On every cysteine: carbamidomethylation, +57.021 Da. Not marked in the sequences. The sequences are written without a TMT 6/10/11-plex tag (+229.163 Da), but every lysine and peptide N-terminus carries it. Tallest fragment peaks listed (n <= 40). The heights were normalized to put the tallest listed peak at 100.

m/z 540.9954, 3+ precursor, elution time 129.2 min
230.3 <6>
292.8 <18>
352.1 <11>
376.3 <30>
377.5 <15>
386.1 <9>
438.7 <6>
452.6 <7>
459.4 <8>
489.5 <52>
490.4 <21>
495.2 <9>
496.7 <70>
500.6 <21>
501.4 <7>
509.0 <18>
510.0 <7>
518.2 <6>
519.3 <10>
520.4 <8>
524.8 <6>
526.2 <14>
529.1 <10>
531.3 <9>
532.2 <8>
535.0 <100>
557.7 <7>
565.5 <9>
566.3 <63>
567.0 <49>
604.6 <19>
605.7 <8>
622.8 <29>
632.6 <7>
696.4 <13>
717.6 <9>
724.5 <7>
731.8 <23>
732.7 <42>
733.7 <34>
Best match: M[Oxidation]VELSVLLDK (toss-up, 45%) or anything else (toss-up, 55%)
Precursor neutral mass: 1619.964 Da
Explained peaks: 566.3 = b_8^2 | 376.3 = y_1 | 604.6 = y_3 | 509.0 = y_7^2 | 717.6 = y_4 | 605.7 = y_3+i | 452.6 = y_6^2

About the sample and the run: Species of origin: Mus musculus. Experimental condition: strain: Diversity Outbred; material: heart; mixed in run: 10 mice of ages 6, 12 and 18 months, both sexes. Proteins were digested with trypsin. Instrument = Orbitrap Fusion; fragmentation = CID. Fragment tolerance: 0.5 m/z.